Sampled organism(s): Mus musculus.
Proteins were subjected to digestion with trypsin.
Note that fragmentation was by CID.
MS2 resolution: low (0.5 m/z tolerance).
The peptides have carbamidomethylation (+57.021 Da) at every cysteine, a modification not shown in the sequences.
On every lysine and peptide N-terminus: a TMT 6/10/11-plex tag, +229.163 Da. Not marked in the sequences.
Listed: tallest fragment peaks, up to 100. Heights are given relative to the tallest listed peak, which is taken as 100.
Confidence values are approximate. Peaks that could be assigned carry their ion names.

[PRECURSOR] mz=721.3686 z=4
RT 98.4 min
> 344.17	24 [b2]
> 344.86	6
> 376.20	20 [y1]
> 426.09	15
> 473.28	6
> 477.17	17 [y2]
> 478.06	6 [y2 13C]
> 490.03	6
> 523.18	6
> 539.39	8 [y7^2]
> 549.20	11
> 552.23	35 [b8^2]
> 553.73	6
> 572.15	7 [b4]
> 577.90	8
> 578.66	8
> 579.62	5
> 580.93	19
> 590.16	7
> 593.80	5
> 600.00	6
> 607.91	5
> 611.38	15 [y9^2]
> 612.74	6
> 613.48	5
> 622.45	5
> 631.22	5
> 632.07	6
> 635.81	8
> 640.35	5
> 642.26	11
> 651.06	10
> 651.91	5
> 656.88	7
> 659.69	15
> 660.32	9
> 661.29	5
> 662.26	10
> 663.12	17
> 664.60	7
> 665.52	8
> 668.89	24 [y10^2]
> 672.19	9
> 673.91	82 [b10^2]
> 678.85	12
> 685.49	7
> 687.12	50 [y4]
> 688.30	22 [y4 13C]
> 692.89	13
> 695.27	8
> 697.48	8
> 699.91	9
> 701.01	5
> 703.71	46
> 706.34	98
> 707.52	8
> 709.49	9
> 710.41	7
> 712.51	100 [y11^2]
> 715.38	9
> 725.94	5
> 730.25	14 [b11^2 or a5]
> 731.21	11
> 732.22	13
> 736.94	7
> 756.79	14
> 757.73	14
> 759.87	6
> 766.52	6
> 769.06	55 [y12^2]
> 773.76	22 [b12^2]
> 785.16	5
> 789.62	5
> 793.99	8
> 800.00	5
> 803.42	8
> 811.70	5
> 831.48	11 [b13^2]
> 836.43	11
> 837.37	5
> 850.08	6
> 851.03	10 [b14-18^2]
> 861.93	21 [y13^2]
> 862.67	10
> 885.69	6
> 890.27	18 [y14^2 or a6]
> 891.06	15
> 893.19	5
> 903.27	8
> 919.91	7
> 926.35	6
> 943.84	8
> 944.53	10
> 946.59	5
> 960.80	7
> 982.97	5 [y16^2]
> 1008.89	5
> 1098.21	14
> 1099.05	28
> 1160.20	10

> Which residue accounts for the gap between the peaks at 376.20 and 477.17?
The observed gap, 100.97, agrees with the residue mass of threonine (T), 101.05.

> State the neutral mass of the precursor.
2881.445 Da, i.e. (m/z − 1.00728) × 4.

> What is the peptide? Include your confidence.
* GGLDWCNAGWLSDGSVQYPITK, 0.99

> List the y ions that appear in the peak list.
y1, y2, y4, y7, y9, y10, y11, y12, y13 and y16.